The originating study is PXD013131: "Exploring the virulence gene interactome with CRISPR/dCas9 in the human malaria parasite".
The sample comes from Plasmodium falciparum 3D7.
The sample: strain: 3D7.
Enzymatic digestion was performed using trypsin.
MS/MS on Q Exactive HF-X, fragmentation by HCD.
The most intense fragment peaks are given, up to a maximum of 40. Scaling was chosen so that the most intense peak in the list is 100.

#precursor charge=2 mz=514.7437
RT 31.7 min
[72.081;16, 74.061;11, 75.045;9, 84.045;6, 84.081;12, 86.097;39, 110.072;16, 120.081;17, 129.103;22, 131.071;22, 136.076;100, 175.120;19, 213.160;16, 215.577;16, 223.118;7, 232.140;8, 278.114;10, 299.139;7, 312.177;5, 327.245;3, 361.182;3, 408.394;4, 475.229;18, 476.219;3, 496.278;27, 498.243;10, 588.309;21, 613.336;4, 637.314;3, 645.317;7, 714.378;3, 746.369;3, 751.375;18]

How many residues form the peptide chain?
9 residues long.

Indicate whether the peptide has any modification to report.
No reportable modification.

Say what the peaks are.
175.120: y1 +R
232.140: y2 +G
361.182: y3 +E
475.229: y4 +N
588.309: y5 +I
751.375: y6 +Y
278.114: b3 +GGY
84.045: imm E-H2O
86.097: imm L/I
136.076: imm Y

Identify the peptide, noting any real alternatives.
GGYYINEGR
Posterior probability: 0.99
Alternative assignments: nothing close

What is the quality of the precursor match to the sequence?
The calculated m/z is 514.7434, so the error is +0.5 ppm.

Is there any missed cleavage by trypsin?
Missed sites: 0.

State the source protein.
RNA-binding protein, putative (PF3D7_1004400, Q8IJZ3), residues 51 to 59.

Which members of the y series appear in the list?
y1, y2, y3, y4, y5 and y6.